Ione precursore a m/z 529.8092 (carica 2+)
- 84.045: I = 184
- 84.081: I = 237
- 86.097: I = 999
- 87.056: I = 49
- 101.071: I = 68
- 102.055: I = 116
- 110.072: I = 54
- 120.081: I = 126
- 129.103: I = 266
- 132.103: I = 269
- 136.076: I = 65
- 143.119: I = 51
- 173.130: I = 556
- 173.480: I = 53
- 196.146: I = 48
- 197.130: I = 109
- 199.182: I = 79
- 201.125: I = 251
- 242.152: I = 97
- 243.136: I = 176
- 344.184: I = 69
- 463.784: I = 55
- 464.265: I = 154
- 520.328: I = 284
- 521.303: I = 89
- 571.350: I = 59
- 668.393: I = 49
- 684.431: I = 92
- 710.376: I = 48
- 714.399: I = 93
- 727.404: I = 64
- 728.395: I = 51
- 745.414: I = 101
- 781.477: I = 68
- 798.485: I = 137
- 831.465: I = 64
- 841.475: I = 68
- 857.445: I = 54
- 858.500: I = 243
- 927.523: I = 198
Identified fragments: 84.045 -> imm(E-H2O), 84.081 -> imm(K-NH3), 86.097 -> imm(L/I), 87.056 -> imm(N), 102.055 -> imm(E), 132.103 -> y1, 173.130 -> a2, 201.125 -> b2, 243.136 -> y2-H2O, 464.265 -> b8++, 521.303 -> precursor-NH3++, 571.350 -> b5, 684.431 -> b6, 727.404 -> y6-H2O, 728.395 -> y6-NH3, 745.414 -> y6, 798.485 -> b7, 841.475 -> y7-NH3, 858.500 -> y7, 927.523 -> b8
Best match: SLIKEINEL, probability 98%
Modified residues: none
Molecular formula: C47H83N11O16
Monoisotopic mass: 1057.6019 Da
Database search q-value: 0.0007
Organism: Homo sapiens
Neutral mass: 1057.604 Da

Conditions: Biological source: Homo sapiens. Conditions of this sample: run type: fraction series; strain: SK-N-MC expressing HLA-A*02:01; material: cells; health: Ewing sarcoma; treatment: interferon gamma; dose: 100 IU/mL; time: 24 h; extract: HLA class I peptides (bb7.2 immunoprecipitation); fraction: 5. Peptides analyzed as is, no protease digest. Fragment spectra were generated by HCD and measured on Orbitrap Fusion.